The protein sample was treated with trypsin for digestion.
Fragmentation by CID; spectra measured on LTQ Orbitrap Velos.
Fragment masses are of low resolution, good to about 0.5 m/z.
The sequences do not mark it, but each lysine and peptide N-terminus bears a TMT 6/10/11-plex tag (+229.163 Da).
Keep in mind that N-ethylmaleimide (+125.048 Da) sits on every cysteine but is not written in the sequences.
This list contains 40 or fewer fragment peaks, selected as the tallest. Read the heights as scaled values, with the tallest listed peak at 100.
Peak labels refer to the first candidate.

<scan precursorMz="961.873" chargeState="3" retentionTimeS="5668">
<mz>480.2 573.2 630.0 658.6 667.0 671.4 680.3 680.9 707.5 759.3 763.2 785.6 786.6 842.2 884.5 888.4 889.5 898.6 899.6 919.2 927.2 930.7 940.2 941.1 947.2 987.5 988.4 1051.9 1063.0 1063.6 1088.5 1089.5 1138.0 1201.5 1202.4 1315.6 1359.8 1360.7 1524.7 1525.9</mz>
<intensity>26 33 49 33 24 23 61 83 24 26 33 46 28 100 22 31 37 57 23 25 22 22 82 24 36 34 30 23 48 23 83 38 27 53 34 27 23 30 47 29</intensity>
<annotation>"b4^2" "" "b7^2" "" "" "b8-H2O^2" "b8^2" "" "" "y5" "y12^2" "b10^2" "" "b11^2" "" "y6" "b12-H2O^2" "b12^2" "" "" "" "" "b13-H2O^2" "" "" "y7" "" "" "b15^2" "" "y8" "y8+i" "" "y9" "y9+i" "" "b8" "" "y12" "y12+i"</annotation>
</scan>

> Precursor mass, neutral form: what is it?
Applying (m/z − 1.00728) × 3 yields 2882.597 Da.

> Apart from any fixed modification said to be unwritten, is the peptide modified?
No modifications to list.

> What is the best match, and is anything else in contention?
* KIEEVSNTPLLLTVEVQECR	99%

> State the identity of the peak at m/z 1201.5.
What appears at m/z 1201.5 is y9, namely the last 9 residues (LTVEVQECR), charge 1+.

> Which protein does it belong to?
Testis-expressed protein 2 (Tex2, Q6ZPJ0), residues 1013 to 1032.

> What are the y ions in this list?
y5, y6, y7, y8, y9 and y12.

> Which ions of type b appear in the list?
b4, b7, b8, b10, b11, b12 and b15.